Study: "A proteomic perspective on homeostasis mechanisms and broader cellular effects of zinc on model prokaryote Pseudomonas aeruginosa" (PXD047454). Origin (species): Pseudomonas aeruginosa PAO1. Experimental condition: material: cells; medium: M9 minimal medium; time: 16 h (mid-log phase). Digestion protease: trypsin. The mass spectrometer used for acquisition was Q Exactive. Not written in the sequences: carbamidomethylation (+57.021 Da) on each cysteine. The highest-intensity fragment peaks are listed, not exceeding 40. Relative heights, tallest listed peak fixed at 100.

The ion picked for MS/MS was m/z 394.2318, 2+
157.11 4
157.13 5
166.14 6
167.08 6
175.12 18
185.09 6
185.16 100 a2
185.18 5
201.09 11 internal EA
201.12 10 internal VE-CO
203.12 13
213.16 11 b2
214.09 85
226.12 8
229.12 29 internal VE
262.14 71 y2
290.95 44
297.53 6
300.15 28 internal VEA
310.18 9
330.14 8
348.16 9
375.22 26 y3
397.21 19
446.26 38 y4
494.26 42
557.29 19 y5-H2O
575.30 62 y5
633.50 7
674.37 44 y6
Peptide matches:
- IVEALDK (prob. 0.98)
Formula: C35H62N8O12
Calculated mass: 786.4487 Da
Precursor error: +0.4 ppm
Cleavages seen: 5 of 6
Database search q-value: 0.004
Organism: Pseudomonas aeruginosa
Observed mass: 786.449 Da